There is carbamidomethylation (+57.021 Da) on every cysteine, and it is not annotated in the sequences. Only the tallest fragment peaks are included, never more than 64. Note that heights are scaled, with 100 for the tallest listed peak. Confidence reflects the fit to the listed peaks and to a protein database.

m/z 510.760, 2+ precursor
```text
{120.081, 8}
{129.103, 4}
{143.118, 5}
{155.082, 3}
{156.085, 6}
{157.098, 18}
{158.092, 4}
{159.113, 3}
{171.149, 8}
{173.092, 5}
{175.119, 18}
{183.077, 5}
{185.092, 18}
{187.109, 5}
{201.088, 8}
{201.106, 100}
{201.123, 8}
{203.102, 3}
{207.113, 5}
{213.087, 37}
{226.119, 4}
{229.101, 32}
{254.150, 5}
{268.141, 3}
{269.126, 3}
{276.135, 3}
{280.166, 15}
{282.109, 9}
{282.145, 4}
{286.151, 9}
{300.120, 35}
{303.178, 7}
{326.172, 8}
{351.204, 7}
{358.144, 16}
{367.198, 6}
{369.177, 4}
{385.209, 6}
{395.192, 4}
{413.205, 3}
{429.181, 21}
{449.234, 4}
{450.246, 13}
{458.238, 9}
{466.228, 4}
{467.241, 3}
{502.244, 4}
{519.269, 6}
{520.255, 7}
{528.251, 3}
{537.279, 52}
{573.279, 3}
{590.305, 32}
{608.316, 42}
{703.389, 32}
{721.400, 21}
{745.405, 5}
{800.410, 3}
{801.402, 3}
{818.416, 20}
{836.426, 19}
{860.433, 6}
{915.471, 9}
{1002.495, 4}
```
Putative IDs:
  SPDLASFQR, 0.99
Chemical formula: C44H69N13O15; Calculated mass: 1019.5036 Da; Bond coverage: 8 of 8; Protein: Phenylethanolamine N-methyltransferase (PNMT, P11086); Protein positions: 188-196; Taxon: Homo sapiens; Neutral mass: 1019.505 Da
Annotation:
```text
{120.081, 8} = immonium F
{129.103, 4} = unknown
{143.118, 5} = unknown
{155.082, 3} = unknown
{156.085, 6} = unknown
{157.098, 18} = a2
{158.092, 4} = y1-NH3
{159.113, 3} = unknown
{171.149, 8} = unknown
{173.092, 5} = unknown
{175.119, 18} = y1
{183.077, 5} = unknown
{185.092, 18} = b2
{187.109, 5} = unknown
{201.088, 8} = unknown
{201.106, 100} = unknown
{201.123, 8} = unknown
{203.102, 3} = unknown
{207.113, 5} = unknown
{213.087, 37} = internal PD
{226.119, 4} = unknown
{229.101, 32} = unknown
{254.150, 5} = unknown
{268.141, 3} = unknown
{269.126, 3} = unknown
{276.135, 3} = internal FQ
{280.166, 15} = unknown
{282.109, 9} = b3-H2O
{282.145, 4} = unknown
{286.151, 9} = y2-NH3
{300.120, 35} = b3
{303.178, 7} = y2
{326.172, 8} = internal PDL
{351.204, 7} = unknown
{358.144, 16} = unknown
{367.198, 6} = unknown
{369.177, 4} = unknown
{385.209, 6} = a4
{395.192, 4} = b4-H2O
{413.205, 3} = b4
{429.181, 21} = unknown
{449.234, 4} = unknown
{450.246, 13} = y3
{458.238, 9} = y8-H2O²⁺
{466.228, 4} = b5-H2O
{467.241, 3} = y8²⁺
{502.244, 4} = p-NH3²⁺
{519.269, 6} = y4-H2O
{520.255, 7} = y4-NH3
{528.251, 3} = unknown
{537.279, 52} = y4
{573.279, 3} = unknown
{590.305, 32} = y5-H2O
{608.316, 42} = y5
{703.389, 32} = y6-H2O
{721.400, 21} = y6
{745.405, 5} = unknown
{800.410, 3} = unknown
{801.402, 3} = unknown
{818.416, 20} = y7-H2O
{836.426, 19} = y7
{860.433, 6} = unknown
{915.471, 9} = y8-H2O
{1002.495, 4} = unknown
```

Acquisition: Source organism: Homo sapiens. Fragmentation mode: HCD.